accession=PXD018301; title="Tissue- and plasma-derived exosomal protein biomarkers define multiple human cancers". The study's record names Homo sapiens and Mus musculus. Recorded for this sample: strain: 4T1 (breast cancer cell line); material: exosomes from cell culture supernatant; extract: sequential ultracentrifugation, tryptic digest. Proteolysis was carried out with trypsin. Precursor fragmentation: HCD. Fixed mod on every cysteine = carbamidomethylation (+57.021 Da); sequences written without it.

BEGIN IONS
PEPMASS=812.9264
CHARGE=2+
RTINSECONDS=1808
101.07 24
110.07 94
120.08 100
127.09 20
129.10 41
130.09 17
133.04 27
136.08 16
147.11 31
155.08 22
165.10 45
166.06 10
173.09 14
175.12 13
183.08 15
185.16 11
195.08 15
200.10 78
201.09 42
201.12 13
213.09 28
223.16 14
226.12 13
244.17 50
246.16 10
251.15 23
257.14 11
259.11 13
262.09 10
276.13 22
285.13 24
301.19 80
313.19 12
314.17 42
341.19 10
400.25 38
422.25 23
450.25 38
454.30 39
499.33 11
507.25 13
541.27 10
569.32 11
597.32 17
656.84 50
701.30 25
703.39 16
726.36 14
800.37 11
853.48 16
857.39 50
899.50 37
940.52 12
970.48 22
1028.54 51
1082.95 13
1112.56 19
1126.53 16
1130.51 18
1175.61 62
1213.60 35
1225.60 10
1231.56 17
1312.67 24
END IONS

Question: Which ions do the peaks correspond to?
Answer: imm Q = 101.07, imm H = 110.07, imm F = 120.08, int(GP-CO) = 127.09, y1-H2O+ = 129.10, y1-NH3+ = 130.09, y1+ = 147.11, int(GP) = 155.08, b2-NH3+ = 183.08, b2+ = 200.10, int(IH-CO) = 223.16, y2+ = 244.17, int(IH) = 251.15, int(HF-CO) = 257.14, int(HF) = 285.13, y3+ = 301.19, b3+ = 313.19, y4+ = 400.25, a4+ = 422.25, b4+ = 450.25, y5+ = 499.33, a5+ = 569.32, b5+ = 597.32, y13++ = 656.84, b6+ = 726.36, y10+ = 899.50, y11+ = 1028.54, b11+ = 1126.53, y12+ = 1175.61, b12+ = 1225.60, y13+ = 1312.67

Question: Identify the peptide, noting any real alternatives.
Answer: AQIHFEGSGAQVVGPK
ID confidence: very strong, 99%